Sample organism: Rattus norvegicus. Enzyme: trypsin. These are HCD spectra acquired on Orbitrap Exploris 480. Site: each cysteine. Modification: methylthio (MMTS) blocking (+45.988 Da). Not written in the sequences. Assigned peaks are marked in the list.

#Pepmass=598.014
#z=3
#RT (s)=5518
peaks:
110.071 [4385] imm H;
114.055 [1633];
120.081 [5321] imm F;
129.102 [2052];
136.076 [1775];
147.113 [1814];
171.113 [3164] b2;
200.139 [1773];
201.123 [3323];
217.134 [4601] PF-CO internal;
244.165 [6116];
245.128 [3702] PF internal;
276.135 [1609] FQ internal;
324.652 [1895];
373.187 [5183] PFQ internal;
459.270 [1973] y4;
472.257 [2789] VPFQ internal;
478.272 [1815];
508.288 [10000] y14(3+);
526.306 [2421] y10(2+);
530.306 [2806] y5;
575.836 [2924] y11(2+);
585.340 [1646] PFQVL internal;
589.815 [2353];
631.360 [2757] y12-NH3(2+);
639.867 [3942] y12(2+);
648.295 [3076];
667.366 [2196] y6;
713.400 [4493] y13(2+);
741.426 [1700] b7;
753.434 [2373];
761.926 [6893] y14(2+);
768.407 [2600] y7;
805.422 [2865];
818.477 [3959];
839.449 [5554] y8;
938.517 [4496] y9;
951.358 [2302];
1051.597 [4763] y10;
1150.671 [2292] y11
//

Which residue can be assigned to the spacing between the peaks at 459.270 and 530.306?
The gap comes to 71.036. The residue that fits is alanine (A), residue mass 71.037.

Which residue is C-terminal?
R (arginine).

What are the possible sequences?
LGVPFQVLVATHAGLNR 99%